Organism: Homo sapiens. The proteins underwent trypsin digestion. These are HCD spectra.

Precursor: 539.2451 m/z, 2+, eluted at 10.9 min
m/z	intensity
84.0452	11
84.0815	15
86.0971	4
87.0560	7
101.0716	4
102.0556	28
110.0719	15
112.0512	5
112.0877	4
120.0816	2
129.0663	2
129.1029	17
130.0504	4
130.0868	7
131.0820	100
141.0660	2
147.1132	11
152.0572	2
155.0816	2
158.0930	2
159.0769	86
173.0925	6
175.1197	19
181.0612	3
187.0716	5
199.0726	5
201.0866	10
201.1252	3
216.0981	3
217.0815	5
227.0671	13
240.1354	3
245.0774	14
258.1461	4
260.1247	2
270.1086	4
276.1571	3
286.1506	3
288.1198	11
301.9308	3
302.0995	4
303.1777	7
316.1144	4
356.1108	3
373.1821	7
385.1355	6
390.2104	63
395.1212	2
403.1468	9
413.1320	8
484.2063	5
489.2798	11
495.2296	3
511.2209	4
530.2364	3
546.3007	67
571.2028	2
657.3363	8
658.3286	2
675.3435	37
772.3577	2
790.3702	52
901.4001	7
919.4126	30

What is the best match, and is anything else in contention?
SAEDEGVSQR [0.99]

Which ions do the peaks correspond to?
84.05 -> imm(E-H2O) | 101.07 -> imm(Q) | 102.06 -> imm(E) | 112.09 -> imm(R-NH3) | 131.08 -> a2+ | 141.07 -> b2-H2O+ | 158.09 -> y1-NH3+ | 159.08 -> b2+ | 173.09 -> int(AE-CO) | 175.12 -> y1+ | 187.07 -> int(EG) | 201.09 -> int(AE) | 216.10 -> int(SQ) | 217.08 -> int(ED-CO) | 227.07 -> int(ED-H2O) | 245.08 -> int(ED) | 260.12 -> a3+ | 270.11 -> b3-H2O+ | 286.15 -> y2-NH3+ | 288.12 -> b3+ | 302.10 -> int(DEG) | 303.18 -> y2+ | 316.11 -> int(AED) | 373.18 -> y3-NH3+ | 385.14 -> b4-H2O+ | 390.21 -> y3+ | 403.15 -> b4+ | 489.28 -> y4+ | 530.24 -> prec-H2O++ | 546.30 -> y5+ | 571.20 -> b6-H2O+ | 657.34 -> y6-H2O+ | 675.34 -> y6+ | 772.36 -> y7-H2O+ | 790.37 -> y7+ | 901.40 -> y8-H2O+ | 919.41 -> y8+

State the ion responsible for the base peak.
The peak at m/z 131.0820 belongs to a2+, i.e. the first 2 residues (SA), charge 1+, minus CO.

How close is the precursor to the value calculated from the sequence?
The expected m/z is 539.2440, making the error +2.1 ppm.